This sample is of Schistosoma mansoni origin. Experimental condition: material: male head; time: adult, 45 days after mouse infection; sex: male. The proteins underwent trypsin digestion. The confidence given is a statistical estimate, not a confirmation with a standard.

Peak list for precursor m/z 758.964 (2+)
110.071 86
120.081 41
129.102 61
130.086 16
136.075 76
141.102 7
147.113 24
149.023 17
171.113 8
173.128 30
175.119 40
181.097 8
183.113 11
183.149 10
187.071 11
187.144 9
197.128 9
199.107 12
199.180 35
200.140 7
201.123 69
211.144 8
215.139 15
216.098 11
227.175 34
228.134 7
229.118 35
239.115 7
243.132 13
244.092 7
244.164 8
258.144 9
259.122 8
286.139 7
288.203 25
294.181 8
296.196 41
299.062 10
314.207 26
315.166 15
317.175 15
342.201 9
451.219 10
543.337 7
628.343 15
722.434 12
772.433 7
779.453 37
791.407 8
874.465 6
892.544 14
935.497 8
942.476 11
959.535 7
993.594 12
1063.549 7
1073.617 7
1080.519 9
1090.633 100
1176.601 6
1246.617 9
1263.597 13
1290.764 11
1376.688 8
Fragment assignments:
mz,ion
175.119,y1 +R
288.203,y2 +L
722.434,y6
779.453,y7 +G
993.594,y9 +TI
1090.633,y10 +P
1290.764,y12 +SL
227.175,b2 +LL
314.207,b3 +S
892.544,b9
1073.617,y10-NH3
296.196,b3-H2O
199.180,a2
110.071,imm(H)
Peptide candidates:
  LLSLPTIGPSHLLR - 99%
Modified residues: none; Molecular formula: C70H121N19O18; Calculated mass: 1515.9137 Da; Explained intensity: 39%; Bonds covered: 9 of 13; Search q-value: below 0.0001; Residues whose order the peaks leave open: T6-I7, S10-L12